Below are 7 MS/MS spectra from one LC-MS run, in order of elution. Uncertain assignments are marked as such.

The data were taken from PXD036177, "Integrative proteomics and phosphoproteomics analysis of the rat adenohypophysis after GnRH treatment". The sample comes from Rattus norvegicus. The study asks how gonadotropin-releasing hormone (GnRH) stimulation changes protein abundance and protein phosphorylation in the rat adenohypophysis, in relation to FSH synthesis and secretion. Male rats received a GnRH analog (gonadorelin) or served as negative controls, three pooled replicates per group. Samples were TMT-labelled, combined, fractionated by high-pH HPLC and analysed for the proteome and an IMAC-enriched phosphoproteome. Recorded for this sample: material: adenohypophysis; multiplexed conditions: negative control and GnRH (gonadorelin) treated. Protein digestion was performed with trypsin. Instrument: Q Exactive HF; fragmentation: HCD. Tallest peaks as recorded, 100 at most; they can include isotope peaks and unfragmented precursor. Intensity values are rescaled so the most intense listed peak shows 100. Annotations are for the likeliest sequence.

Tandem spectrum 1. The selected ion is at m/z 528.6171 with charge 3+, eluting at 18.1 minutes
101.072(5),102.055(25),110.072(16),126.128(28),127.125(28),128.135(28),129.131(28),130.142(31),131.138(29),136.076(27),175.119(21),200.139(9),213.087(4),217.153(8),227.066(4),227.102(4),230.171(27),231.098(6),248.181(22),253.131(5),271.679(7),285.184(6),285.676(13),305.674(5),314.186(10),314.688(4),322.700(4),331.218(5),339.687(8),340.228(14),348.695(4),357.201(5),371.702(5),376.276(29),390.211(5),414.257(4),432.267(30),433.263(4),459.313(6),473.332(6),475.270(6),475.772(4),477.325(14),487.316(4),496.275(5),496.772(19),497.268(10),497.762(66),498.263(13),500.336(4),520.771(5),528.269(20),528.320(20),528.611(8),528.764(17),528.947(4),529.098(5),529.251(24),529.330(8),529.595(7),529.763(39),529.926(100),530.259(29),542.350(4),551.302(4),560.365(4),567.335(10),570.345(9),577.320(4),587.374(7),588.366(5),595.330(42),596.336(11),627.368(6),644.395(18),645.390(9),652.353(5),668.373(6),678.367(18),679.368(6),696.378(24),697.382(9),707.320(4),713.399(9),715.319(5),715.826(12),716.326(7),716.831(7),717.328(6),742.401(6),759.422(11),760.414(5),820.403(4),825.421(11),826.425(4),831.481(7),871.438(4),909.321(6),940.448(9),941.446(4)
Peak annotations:
376.276 y(1)+ +K[+229.1629]
459.313 y(2)+ +T[-18.0106]
587.374 y(3)+ +Q
644.395 y(4)+ +G
322.700 y(4)++
759.422 y(5)+ +D
331.218 b(1)+ +[+229.1629]-T
432.267 b(2)+ +T
595.330 b(3)+ +Y
696.378 b(4)+ +T
825.421 b(5)+ +E
940.448 b(6)+ +D
570.345 y(3)-NH3+
285.184 y(3)-H2O++
285.676 y(3)-NH3++
627.368 y(4)-NH3+
314.186 y(4)-NH3++
742.401 y(5)-NH3+
371.702 y(5)-NH3++
871.438 y(6)-NH3+
414.257 b(2)-H2O+
577.320 b(3)-H2O+
678.367 b(4)-H2O+
567.335 a(3)+
101.072 imm Q
102.055 imm E
136.076 imm Y
230.171 intact tag
126.128 reporter ion
127.125 reporter ion
128.135 reporter ion
129.131 reporter ion
130.142 reporter ion
131.138 reporter ion
314.688 y(4)-NH3++ isotope
596.336 b(3)+ isotope
679.368 b(4)-H2O+ isotope
697.382 b(4)+ isotope
826.425 b(5)+ isotope
941.446 b(6)+ isotope
Top hit: [+229.1629]-TTYTEDGQT[-18.0106]K[+229.1629], moderate, 65%

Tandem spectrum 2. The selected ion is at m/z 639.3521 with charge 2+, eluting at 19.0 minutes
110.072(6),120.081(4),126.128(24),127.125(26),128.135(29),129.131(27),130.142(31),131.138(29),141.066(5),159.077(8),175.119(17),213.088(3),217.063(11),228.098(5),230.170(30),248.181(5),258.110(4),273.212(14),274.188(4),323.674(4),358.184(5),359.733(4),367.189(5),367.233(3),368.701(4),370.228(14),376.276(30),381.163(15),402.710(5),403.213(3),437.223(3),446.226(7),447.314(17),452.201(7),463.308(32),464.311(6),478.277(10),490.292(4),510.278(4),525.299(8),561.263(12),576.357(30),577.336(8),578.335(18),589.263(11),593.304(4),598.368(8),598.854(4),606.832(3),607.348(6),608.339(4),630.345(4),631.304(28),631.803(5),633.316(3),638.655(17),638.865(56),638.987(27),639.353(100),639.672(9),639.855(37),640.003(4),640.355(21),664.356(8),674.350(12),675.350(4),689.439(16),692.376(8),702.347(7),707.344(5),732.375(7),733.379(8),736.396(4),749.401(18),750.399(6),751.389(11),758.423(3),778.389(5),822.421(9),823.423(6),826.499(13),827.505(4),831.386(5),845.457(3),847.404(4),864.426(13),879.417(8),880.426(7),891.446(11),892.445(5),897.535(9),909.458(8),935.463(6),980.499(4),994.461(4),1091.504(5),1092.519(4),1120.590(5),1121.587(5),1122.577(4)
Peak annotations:
376.276 y(1)+ +K[+229.1629]
447.314 y(2)+ +A
576.357 y(3)+ +E
689.439 y(4)+ +I
826.499 y(5)+ +H
897.535 y(6)+ +A
381.163 b(1)+ +[+229.1629]-C[+47.9847]
452.201 b(2)+ +A
589.263 b(3)+ +H
702.347 b(4)+ +I
831.386 b(5)+ +E
561.263 a(3)+
674.350 a(4)+
630.345 p-H2O++
639.353 p++
110.072 imm H
230.170 intact tag
126.128 reporter ion
127.125 reporter ion
128.135 reporter ion
129.131 reporter ion
130.142 reporter ion
131.138 reporter ion
639.855 p++ isotope
640.355 p++ 2nd isotope
675.350 a(4)+ isotope
827.505 y(5)+ isotope
Top hit: [+229.1629]-C[+47.9847]AHIEAK[+229.1629], strong, 90%
Modifications: a TMT 6/10/11-plex tag on the N-terminus, trioxidation on C1 and a TMT 6/10/11-plex tag on K7
Elemental formula: C48[13C]8H94N12[15N]2O17S
Matched intensity: 48%

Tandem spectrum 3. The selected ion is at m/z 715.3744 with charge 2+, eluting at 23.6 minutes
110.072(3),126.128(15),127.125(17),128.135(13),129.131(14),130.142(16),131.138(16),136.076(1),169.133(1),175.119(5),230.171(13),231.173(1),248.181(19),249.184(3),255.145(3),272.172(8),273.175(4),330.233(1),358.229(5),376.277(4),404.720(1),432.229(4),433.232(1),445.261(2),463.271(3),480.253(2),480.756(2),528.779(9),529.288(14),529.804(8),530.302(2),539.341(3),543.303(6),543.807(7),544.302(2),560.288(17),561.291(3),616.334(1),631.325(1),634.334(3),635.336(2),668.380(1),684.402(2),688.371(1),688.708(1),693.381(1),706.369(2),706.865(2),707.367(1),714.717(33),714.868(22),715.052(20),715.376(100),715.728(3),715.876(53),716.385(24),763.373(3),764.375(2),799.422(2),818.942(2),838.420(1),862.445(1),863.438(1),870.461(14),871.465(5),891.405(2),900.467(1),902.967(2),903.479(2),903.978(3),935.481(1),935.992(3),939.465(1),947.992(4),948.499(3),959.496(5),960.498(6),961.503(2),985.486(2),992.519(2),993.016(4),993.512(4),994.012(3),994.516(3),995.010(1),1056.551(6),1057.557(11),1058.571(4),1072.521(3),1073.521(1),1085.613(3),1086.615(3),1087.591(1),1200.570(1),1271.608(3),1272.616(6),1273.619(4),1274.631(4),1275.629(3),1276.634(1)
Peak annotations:
376.277 y(1)+ +K[+229.1629]
539.341 y(2)+ +Y
668.380 y(3)+ +E
799.422 y(4)+ +M
870.461 y(5)+ +A
985.486 y(6)+ +N[+0.9840]
1072.521 y(7)+ +S
358.229 b(1)+ +[+229.1629]-Q
445.261 b(2)+ +S
560.288 b(3)+ +N[+0.9840]
631.325 b(4)+ +A
891.405 b(6)+ +ME
330.233 a(1)+
706.369 p-H2O++
715.376 p++
136.076 imm Y
230.171 intact tag
126.128 reporter ion
127.125 reporter ion
128.135 reporter ion
129.131 reporter ion
130.142 reporter ion
131.138 reporter ion
231.173 intact tag isotope
561.291 b(3)+ isotope
706.865 p-H2O++ isotope
707.367 p-H2O++ 2nd isotope
715.876 p++ isotope
871.465 y(5)+ isotope
1073.521 y(7)+ isotope
Top hit: [+229.1629]-QSN[+0.9840]AMEYK[+229.1629], very strong, 99%
Modifications: a TMT 6/10/11-plex tag on the N-terminus, deamidation on N3 and a TMT 6/10/11-plex tag on K8
Elemental formula: C56[13C]8H102N12[15N]2O20S
Matched intensity: 50%
Organism: Rattus norvegicus

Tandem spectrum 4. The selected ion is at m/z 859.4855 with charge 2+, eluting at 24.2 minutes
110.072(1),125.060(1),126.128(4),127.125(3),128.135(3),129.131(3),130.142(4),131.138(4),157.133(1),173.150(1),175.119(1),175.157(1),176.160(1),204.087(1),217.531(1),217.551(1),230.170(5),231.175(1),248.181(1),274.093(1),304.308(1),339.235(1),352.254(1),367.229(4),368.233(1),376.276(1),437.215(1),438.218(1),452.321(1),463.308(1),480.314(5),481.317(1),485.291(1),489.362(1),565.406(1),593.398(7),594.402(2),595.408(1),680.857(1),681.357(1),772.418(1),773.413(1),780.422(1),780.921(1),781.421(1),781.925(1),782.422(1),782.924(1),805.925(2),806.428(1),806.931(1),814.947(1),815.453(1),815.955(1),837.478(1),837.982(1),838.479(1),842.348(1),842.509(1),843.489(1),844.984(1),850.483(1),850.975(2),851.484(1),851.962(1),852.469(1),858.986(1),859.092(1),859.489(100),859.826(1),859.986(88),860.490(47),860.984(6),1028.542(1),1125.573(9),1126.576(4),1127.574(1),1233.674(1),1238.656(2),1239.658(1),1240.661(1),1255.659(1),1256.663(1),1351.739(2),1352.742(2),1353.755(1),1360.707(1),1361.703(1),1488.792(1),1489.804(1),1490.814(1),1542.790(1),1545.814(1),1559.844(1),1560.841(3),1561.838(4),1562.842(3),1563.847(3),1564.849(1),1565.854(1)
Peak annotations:
376.276 y(1)+ +K[+229.1629]
463.308 y(2)+ +S
1125.573 y(9)+
1238.656 y(10)+ +I
1351.739 y(11)+ +L
367.229 b(1)+ +[+229.1629]-H
480.314 b(2)+ +L
593.398 b(3)+ +I
1255.659 b(10)+
339.235 a(1)+
452.321 a(2)+
565.406 a(3)+
850.483 p-H2O++
850.975 p-NH3++
859.489 p++
110.072 imm H
230.170 intact tag
126.128 reporter ion
127.125 reporter ion
128.135 reporter ion
129.131 reporter ion
130.142 reporter ion
131.138 reporter ion
231.175 intact tag isotope
368.233 b(1)+ isotope
481.317 b(2)+ isotope
594.402 b(3)+ isotope
595.408 b(3)+ 2nd isotope
851.484 p-NH3++ isotope
859.986 p++ isotope
860.490 p++ 2nd isotope
860.984 p++ 3rd isotope
1126.576 y(9)+ isotope
1127.574 y(9)+ 2nd isotope
1239.658 y(10)+ isotope
1240.661 y(10)+ 2nd isotope
1256.663 b(10)+ isotope
1352.742 y(11)+ isotope
1353.755 y(11)+ 2nd isotope
Top hit: [+229.1629]-HLIPAANTGESK[+229.1629] + a sodium ion in place of a proton (+21.982 Da) (site open), strong, 90%
Organism: Rattus norvegicus

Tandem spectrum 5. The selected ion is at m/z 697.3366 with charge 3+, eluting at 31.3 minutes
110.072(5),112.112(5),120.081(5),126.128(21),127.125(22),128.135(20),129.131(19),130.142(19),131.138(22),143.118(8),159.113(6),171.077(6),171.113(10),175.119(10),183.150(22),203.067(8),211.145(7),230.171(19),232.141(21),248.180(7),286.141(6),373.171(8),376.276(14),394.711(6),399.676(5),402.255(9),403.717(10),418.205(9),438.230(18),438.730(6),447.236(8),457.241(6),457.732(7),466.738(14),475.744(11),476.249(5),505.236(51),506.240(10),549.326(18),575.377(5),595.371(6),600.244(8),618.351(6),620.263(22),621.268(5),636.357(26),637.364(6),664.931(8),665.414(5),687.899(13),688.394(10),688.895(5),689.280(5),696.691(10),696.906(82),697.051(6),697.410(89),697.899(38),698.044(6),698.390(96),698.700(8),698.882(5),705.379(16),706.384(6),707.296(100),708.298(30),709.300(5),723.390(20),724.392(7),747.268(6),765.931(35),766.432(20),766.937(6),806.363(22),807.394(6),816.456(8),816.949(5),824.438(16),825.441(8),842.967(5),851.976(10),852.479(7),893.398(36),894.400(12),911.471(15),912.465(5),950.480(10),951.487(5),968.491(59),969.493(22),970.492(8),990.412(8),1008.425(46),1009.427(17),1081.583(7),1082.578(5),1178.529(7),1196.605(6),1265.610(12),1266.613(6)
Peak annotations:
175.119 y(1)+ +R
232.141 y(2)+ +G
418.205 y(4)+ +GE
505.236 y(5)+ +S
620.263 y(6)+ +D
707.296 y(7)+ +S
806.363 y(8)+ +V
893.398 y(9)+ +S
1008.425 y(10)+ +D
1178.529 y(12)+ +GL
402.255 b(2)+ +[+229.1629]-AT
549.326 b(3)+ +F
636.357 b(4)+ +S
723.390 b(5)+ +S
824.438 b(6)+ +T
911.471 b(7)+ +S
968.491 b(8)+ +G
1081.583 b(9)+ +L
1196.605 b(10)+ +D
689.280 y(7)-H2O+
990.412 y(10)-H2O+
618.351 b(4)-H2O+
705.379 b(5)-H2O+
950.480 b(8)-H2O+
1265.610 b(11)-H2O+
143.118 int GL-CO
171.113 int GL
203.067 int DS
286.141 int GLD
373.171 int SGLD
120.081 imm F
230.171 intact tag
126.128 reporter ion
127.125 reporter ion
128.135 reporter ion
129.131 reporter ion
130.142 reporter ion
131.138 reporter ion
506.240 y(5)+ isotope
621.268 y(6)+ isotope
637.364 b(4)+ isotope
706.384 b(5)-H2O+ isotope
708.298 y(7)+ isotope
709.300 y(7)+ 2nd isotope
724.392 b(5)+ isotope
825.441 b(6)+ isotope
894.400 y(9)+ isotope
951.487 b(8)-H2O+ isotope
969.493 b(8)+ isotope
970.492 b(8)+ 2nd isotope
1009.427 y(10)+ isotope
1082.578 b(9)+ isotope
1266.613 b(11)-H2O+ isotope
Top hit: [+229.1629]-ATFSSTSGLDSVSDSGEGR with an M+1 precursor, very strong, 99%
Modifications: a TMT 6/10/11-plex tag on the N-terminus
Elemental formula: C82[13C]4H138N23[15N]O36
Matched intensity: 57%

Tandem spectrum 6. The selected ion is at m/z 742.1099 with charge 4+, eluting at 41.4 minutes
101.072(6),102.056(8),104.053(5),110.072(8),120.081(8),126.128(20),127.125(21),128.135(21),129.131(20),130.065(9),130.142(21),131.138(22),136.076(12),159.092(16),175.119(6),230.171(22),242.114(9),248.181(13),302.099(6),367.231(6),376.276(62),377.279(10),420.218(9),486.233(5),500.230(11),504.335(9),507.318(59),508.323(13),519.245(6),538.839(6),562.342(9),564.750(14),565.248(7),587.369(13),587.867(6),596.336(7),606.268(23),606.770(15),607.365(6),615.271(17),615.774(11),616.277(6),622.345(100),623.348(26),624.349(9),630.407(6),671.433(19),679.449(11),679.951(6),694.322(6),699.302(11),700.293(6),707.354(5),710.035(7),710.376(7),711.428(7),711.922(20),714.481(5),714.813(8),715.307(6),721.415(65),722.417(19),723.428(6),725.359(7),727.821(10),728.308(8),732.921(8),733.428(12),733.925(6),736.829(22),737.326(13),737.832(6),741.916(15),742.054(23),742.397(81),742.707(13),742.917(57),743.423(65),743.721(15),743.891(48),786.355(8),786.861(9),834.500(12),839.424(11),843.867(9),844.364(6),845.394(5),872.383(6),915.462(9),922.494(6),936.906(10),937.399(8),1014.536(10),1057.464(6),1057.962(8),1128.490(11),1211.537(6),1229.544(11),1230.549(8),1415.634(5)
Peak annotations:
376.276 y(1)+ +K[+229.1629]
507.318 y(2)+ +M
622.345 y(3)+ +D
721.415 y(4)+ +V
834.500 y(5)+ +L
367.231 b(1)+ +[+229.1629]-H
596.336 b(3)+ +TQ
839.424 b(5)+ +EN
420.218 b(5)++
500.230 b(6)++ +C[+57.0215]
1128.490 b(7)+ +E
564.750 b(7)++
1229.544 b(8)+ +T
615.271 b(8)++
1415.634 b(9)+ +W
736.829 b(10)++ +G
786.355 b(11)++ +V
843.867 b(12)++ +N[+0.9840]
872.383 b(13)++ +G
936.906 b(14)++ +E
1211.537 b(8)-H2O+
606.268 b(8)-H2O++
699.302 b(9)-H2O++
727.821 b(10)-H2O++
728.308 b(10)-NH3++
1057.464 b(17)-H2O++
302.099 int N[+0.9840]GE
101.072 imm Q
102.056 imm E
104.053 imm M
110.072 imm H
159.092 imm W
230.171 intact tag
126.128 reporter ion
127.125 reporter ion
128.135 reporter ion
129.131 reporter ion
130.142 reporter ion
131.138 reporter ion
377.279 y(1)+ isotope
508.323 y(2)+ isotope
565.248 b(7)++ isotope
606.770 b(8)-H2O++ isotope
615.774 b(8)++ isotope
616.277 b(8)++ 2nd isotope
623.348 y(3)+ isotope
624.349 y(3)+ 2nd isotope
722.417 y(4)+ isotope
737.326 b(10)++ isotope
737.832 b(10)++ 2nd isotope
786.861 b(11)++ isotope
844.364 b(12)++ isotope
1057.962 b(17)-H2O++ isotope
1230.549 b(8)+ isotope
Top hit: [+229.1629]-HTQENC[+57.0215]ETWGVN[+0.9840]GETGTLVDMK[+229.1629], strong, 95%
Modifications: a TMT 6/10/11-plex tag on the N-terminus, carbamidomethylation on C6, deamidation on N12 and a TMT 6/10/11-plex tag on K22
Elemental formula: C119[13C]8H199N31[15N]2O44S2
Matched intensity: 58%
Organism: Rattus norvegicus

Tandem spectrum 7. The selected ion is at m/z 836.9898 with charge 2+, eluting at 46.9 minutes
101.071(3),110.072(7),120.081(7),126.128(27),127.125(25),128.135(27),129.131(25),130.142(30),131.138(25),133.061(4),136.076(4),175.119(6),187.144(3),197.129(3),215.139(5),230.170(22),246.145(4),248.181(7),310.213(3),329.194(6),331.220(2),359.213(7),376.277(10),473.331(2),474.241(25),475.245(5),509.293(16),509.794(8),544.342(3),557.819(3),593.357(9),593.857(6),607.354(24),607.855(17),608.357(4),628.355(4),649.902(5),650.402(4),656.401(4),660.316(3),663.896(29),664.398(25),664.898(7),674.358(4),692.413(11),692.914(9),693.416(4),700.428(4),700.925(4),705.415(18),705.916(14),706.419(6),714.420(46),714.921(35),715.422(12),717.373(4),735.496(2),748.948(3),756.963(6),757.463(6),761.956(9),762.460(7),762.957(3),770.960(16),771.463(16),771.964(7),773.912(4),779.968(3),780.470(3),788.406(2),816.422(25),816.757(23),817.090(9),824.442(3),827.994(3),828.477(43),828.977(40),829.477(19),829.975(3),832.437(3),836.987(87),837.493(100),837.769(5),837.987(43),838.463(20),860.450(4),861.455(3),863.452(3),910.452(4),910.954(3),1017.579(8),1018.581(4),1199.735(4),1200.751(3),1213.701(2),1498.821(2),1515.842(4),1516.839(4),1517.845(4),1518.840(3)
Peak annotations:
133.061 y(1)+ +N
246.145 y(2)+ +I
656.401 y(6)+
1199.735 y(8)+ +WK[+229.1629]
359.213 b(1)+ +[+229.1629]-E
474.241 b(2)+ +D
660.316 b(3)+ +W
1017.579 b(4)+ +K[+229.1629]
557.819 b(5)++ +P
1213.701 b(6)+ +V
607.354 b(6)++
663.896 b(7)++ +L
714.420 b(8)++ +T
770.960 b(9)++ +I
705.415 b(8)-H2O++
761.956 b(9)-H2O++
331.220 a(1)+
828.477 p-NH3++
836.987 p++
187.144 int LT-CO
197.129 int PV
215.139 int LT
310.213 int PVL
544.342 int WK[+229.1629]
230.170 intact tag
126.128 reporter ion
127.125 reporter ion
128.135 reporter ion
129.131 reporter ion
130.142 reporter ion
131.138 reporter ion
475.245 b(2)+ isotope
607.855 b(6)++ isotope
608.357 b(6)++ 2nd isotope
664.398 b(7)++ isotope
664.898 b(7)++ 2nd isotope
705.916 b(8)-H2O++ isotope
706.419 b(8)-H2O++ 2nd isotope
714.921 b(8)++ isotope
715.422 b(8)++ 2nd isotope
762.460 b(9)-H2O++ isotope
762.957 b(9)-H2O++ 2nd isotope
771.463 b(9)++ isotope
771.964 b(9)++ 2nd isotope
828.977 p-NH3++ isotope
829.477 p-NH3++ 2nd isotope
829.975 p-NH3++ 3rd isotope
837.493 p++ isotope
1018.581 b(4)+ isotope
Top hit: [+229.1629]-EDWK[+229.1629]PVLTIN, very strong, 99%
Modifications: a TMT 6/10/11-plex tag on the N-terminus and a TMT 6/10/11-plex tag on K4
Elemental formula: C72[13C]8H127N15[15N]2O21
Matched intensity: 71%